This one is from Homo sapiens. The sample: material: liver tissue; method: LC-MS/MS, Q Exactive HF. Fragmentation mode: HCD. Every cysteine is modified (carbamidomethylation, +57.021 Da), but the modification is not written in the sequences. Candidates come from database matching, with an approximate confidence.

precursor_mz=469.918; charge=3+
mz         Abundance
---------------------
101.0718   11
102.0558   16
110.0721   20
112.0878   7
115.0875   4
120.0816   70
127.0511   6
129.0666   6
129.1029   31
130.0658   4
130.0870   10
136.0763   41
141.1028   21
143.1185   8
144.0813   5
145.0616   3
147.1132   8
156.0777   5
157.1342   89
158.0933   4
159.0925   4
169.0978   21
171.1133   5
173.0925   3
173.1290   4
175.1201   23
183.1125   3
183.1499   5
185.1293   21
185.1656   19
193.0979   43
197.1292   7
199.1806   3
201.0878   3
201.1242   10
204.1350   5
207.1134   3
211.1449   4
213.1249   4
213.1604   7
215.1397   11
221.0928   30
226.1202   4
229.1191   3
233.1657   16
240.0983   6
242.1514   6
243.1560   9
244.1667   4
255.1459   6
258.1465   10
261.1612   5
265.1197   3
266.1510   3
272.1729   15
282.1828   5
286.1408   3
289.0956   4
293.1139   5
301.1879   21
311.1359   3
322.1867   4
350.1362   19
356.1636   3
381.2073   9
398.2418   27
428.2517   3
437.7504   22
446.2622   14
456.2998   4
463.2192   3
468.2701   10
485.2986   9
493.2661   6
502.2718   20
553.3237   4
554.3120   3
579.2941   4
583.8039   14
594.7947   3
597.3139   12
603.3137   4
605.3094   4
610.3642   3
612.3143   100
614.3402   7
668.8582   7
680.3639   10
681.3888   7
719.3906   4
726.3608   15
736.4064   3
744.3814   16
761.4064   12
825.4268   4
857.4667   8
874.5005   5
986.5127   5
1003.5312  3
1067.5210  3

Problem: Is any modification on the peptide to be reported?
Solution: No, nothing to report.

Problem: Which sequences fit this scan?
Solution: ALGYELFEGRPR, 0.99

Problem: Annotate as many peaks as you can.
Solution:
  102.0558 immonium E
  112.0878 immonium R-NH3
  120.0816 immonium F
  136.0763 immonium Y
  143.1185 int. LG-CO
  157.1342 a2
  158.0933 y1-NH3
  171.1133 int. LG
  175.1201 y1
  185.1293 b2
  193.0979 int. GY-CO
  221.0928 int. GY
  233.1657 int. LF-CO
  242.1514 b3
  255.1459 y2-NH3
  261.1612 int. LF
  265.1197 int. YE-CO
  272.1729 y2
  293.1139 int. YE
  350.1362 int. GYE
  381.2073 y6++
  437.7504 y7++
  463.2192 int. LGYE
  468.2701 y4-NH3
  485.2986 y4
  493.2661 y8-H2O++
  502.2718 y8++
  583.8039 y9++
  597.3139 y5-NH3
  603.3137 y10-H2O++
  612.3143 y10++
  614.3402 y5
  668.8582 y11++
  744.3814 y6-NH3
  761.4064 y6
  857.4667 y7-NH3
  874.5005 y7
  986.5127 y8-NH3
  1003.5312 y8